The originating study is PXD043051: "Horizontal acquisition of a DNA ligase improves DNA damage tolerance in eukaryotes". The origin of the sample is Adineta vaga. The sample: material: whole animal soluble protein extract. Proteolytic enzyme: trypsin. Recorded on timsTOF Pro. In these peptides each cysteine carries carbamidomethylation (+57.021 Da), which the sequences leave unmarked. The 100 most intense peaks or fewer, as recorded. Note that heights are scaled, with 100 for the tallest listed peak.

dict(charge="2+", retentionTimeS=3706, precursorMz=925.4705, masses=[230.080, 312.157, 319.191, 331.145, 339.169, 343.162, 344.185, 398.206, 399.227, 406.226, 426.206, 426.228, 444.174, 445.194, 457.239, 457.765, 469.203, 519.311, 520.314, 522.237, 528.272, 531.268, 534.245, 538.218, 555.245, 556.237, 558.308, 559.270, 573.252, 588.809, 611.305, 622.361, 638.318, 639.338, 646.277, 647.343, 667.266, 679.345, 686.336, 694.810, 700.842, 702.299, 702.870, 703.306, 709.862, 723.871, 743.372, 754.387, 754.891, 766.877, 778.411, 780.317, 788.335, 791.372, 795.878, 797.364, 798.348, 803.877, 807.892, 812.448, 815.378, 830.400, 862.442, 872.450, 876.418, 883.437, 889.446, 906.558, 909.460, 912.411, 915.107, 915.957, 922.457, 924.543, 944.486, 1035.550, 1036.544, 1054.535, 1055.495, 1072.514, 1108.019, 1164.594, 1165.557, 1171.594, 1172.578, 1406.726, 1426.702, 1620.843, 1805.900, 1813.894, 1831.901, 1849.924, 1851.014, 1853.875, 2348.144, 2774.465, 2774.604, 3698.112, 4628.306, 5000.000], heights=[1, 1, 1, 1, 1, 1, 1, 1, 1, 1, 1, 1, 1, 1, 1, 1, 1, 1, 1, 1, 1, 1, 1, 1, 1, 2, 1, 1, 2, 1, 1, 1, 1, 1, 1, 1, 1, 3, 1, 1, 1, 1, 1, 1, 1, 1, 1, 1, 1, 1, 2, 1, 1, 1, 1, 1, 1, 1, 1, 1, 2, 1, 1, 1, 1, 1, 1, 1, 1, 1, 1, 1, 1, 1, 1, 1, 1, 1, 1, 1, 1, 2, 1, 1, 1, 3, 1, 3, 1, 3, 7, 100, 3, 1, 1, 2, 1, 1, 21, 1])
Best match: NDLTEIEKEVCLSTAK - 90%
Formula: C77H132N20O30S
Calculated mass: 1848.9139 Da
Mass error: +6.8 ppm
Intensity explained: 66%
Precursor neutral mass: 1848.926 Da
Peak identities: b2 at 230.08, b3 at 343.16, y4 at 406.23, y5 at 519.31, b5-18 at 555.25, b5 at 573.25, y11^2 at 639.34, y6 at 679.35, b6 at 686.34, y13^2 at 754.39, y13^2 13C at 754.89, y7 at 778.41, b7-18 at 797.36, b7-17 at 798.35, b14-18^2 at 807.89, b7 at 815.38, y8-18 at 889.45, y9 at 1035.55, y9 13C at 1036.54, b9-17 at 1055.50, b9 at 1072.51, y10 at 1164.59, b10 at 1171.59, y12 at 1406.73, y14 at 1620.84, precursor at 1849.92